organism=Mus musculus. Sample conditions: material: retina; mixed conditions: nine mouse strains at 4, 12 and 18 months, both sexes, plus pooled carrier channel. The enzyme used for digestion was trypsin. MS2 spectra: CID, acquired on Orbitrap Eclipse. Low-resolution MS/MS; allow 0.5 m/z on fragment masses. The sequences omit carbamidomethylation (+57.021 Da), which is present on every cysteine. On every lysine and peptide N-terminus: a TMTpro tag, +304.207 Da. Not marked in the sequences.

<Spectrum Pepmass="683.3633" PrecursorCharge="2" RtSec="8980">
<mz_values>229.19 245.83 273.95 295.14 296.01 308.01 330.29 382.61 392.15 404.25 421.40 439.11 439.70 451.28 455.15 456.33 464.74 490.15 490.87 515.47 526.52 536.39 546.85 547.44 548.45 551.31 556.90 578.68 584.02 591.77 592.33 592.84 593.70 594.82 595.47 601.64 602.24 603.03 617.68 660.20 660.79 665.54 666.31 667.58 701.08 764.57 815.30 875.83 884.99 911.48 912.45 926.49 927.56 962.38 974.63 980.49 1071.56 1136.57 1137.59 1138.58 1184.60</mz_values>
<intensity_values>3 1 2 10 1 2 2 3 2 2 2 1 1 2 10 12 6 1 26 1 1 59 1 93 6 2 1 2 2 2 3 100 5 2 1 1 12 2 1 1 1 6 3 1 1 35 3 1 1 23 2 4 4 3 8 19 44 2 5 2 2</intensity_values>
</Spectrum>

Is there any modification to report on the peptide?
Modifications to report: none.

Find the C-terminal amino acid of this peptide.
Tyrosine, i.e. Y.

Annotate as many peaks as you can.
{"295.14": "y2 +LY", "455.15": "y3 +C", "602.24": "y4 +F", "815.30": "y6 +NV", "962.38": "y7 +F", "551.31": "b2 +VF", "665.54": "b3 +N", "764.57": "b4 +V", "911.48": "b5 +F", "1071.56": "b6 +C", "912.45": "b5 isotope"}

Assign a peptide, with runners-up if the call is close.
- VFNVFCLY [very strong]

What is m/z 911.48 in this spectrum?
m/z 911.48 is due to b5, that is, the first 5 residues (VFNVF), charge 1+.

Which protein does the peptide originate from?
Heterogeneous nuclear ribonucleoprotein L (Hnrnpl, Q8R081), residues 396 to 403.

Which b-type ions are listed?
b2, b3, b4, b5 and b6.